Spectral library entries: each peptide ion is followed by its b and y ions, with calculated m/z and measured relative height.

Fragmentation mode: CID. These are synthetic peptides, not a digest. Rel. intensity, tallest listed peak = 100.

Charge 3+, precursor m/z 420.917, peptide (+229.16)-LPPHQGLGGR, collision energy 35
175.119 4 y_1
201.627 2 y_4++
230.137 5 y_5++
232.140 3 y_2
289.162 16 y_3
294.167 4 y_6++
337.713 65 b_4++
343.254 38 b_1
362.696 3 y_7++
401.742 92 b_5++
402.246 43 y_4
411.222 8 y_8++
430.253 17 b_6++
440.307 20 b_2
459.267 100 y_5
486.795 17 b_7++
515.306 5 b_8++
537.360 15 b_3
543.817 4 b_9++
587.326 70 y_6
674.419 24 b_4
724.385 5 y_7

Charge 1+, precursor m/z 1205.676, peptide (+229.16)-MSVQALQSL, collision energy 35
361.211 3 b_1
448.243 8 b_2
547.311 15 b_3
675.370 42 b_4
746.407 62 b_5
859.491 75 b_6
987.549 100 b_7
1074.582 47 b_8

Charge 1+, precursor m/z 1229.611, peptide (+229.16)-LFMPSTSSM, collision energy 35
343.254 4 b_1
490.323 53 b_2
609.255 47 y_6
621.363 100 b_3
718.416 2 b_4
740.295 12 y_7
805.448 13 b_5
887.364 3 y_8
906.496 18 b_6
993.528 25 b_7
1080.560 46 b_8

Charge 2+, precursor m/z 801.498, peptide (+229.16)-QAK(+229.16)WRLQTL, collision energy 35
358.229 30 b_1
429.266 11 b_2
474.292 4 y_4
486.805 9 b_4++
564.856 57 b_5++
587.369 9 y_7++
621.398 27 b_6++
622.887 16 y_8++
630.393 30 y_5
685.427 100 b_7++
735.951 100 b_8++
786.524 35 b_3
816.473 35 y_6
972.603 15 b_4
1128.704 2 b_5
1173.731 23 y_7
1241.788 2 b_6
1244.768 48 y_8

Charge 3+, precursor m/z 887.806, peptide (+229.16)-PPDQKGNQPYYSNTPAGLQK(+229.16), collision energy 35
376.276 8 y_1
398.232 2 b_5++
421.768 8 y_6++
424.276 3 b_2
426.742 2 b_6++
472.292 3 y_7++
483.764 4 b_7++
504.334 11 y_2
529.314 1 y_8++
539.303 4 b_3
547.793 14 b_8++
596.320 2 b_9++
617.418 5 y_3
654.361 2 y_10++
674.440 18 y_4
677.851 7 b_10++
735.893 1 y_11++
745.477 14 y_5
759.383 11 b_11++
784.420 7 y_12++
795.456 6 b_5
802.899 7 b_12++
842.530 100 y_6
848.449 3 y_13++
852.478 12 b_6
859.920 16 b_13++
910.444 22 b_14++
943.577 12 y_7
958.971 1 b_15++
966.521 5 b_7
994.489 7 b_16++
1023.000 2 b_17++
1057.620 11 y_8
1079.542 5 b_18++
1094.579 20 b_8
1143.571 7 b_19++
1144.652 22 y_9
1168.098 5 y_19++
1307.716 9 y_10
1354.695 3 b_10
1470.779 1 y_11
1517.759 2 b_11
1567.832 6 y_12
1604.791 1 b_12
1819.881 3 b_14

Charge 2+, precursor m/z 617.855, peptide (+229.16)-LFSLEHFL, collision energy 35
279.170 3 y_2
343.254 1 b_1
416.229 6 y_3
478.774 100 b_6++
490.323 1 b_2
545.272 2 y_4
552.308 48 b_7++
577.355 2 b_3
690.439 4 b_4
819.481 31 b_5
892.456 1 y_7
956.540 10 b_6

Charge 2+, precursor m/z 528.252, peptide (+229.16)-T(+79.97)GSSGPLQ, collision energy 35
260.160 2 y_2
357.213 17 y_3
411.184 2 b_1
414.235 15 y_4
468.206 4 b_2
501.267 34 y_5
555.238 20 b_3
588.299 1 y_6
642.270 12 b_4
699.291 22 b_5
796.344 3 b_6
909.428 100 b_7

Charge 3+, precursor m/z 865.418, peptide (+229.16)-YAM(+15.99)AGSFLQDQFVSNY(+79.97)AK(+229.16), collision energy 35
376.276 30 y_1
393.234 3 b_1
446.212 8 y_5++
447.313 27 y_2
464.271 3 b_2
495.747 5 y_6++
569.281 10 y_7++
611.306 5 b_3
633.310 3 y_8++
682.343 7 b_4
690.343 20 y_3
739.365 5 b_5
754.853 5 y_10++
804.385 100 y_4
811.395 13 y_11++
826.397 20 b_6
884.929 3 y_12++
891.417 80 y_5
928.445 2 y_13++
956.956 3 y_14++
973.465 17 b_7
990.486 25 y_6
992.474 8 y_15++
1065.992 8 y_16++
1086.549 13 b_8
1101.511 7 y_17++
1137.554 7 y_7
1214.608 10 b_9
1329.635 5 b_10
1457.693 3 b_11
1604.762 3 b_12
1703.830 3 b_13

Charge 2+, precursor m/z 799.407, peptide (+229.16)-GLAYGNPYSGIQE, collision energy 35
276.119 26 y_2
287.192 3 b_1
389.203 2 y_3
400.276 10 b_2
446.225 7 y_4
471.313 27 b_3
533.257 41 y_5
634.376 26 b_4
691.398 38 b_5
696.320 7 y_6
805.441 46 b_6
902.493 4 b_7
907.416 6 y_8
964.437 16 y_9
1065.557 53 b_8
1127.500 16 y_10
1152.589 28 b_9
1198.537 8 y_11
1209.610 26 b_10
1322.694 100 b_11